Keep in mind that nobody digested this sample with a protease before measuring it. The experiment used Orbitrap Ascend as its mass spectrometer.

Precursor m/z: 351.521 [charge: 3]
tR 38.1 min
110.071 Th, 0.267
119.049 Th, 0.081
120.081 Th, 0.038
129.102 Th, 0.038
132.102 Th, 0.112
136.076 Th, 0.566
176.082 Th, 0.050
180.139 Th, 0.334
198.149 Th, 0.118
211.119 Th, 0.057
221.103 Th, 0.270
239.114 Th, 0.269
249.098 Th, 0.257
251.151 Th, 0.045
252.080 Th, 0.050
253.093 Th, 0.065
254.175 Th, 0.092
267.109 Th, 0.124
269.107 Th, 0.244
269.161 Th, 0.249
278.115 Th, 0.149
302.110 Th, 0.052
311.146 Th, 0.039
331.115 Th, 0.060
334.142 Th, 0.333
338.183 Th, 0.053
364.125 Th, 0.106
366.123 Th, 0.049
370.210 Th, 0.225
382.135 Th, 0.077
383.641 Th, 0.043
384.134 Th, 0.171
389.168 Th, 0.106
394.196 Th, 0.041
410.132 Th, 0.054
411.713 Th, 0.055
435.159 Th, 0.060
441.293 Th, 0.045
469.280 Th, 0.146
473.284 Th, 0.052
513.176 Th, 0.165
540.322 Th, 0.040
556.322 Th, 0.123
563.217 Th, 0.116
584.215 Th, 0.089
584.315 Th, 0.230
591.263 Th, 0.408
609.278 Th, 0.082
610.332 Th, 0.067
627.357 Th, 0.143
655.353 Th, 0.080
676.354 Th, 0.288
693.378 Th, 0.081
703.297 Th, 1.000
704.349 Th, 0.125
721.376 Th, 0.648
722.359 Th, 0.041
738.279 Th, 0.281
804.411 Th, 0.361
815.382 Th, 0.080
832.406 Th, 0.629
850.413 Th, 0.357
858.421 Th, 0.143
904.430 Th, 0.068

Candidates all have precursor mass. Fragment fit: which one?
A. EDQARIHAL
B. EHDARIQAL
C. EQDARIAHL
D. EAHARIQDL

B: EHDARIQAL. Matched b and y fragment ions: 2 for A, 6 for B, 2 for C and 1 for D.

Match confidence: 99%
What each peak is: 110.071: imm. H | 132.102: y1 | 239.114: a2 | 249.098: b2-H2O | 267.109: b2 | 364.125: b3-H2O | 382.135: b3 | 435.159: b4-H2O | 591.263: b5-H2O | 609.278: b5 | 704.349: b6-H2O | 722.359: b6 | 832.406: b7-H2O | 850.413: b7 | 904.430: b8-NH3
Probable co-eluting peptide: MHDEAVTHL, 3+, precursor 351.50. Ions: 269.107: b2 | 269.161: y2 | 370.210: y3 | 384.134: b3 | 469.280: y4 | 513.176: b4 | 584.215: b5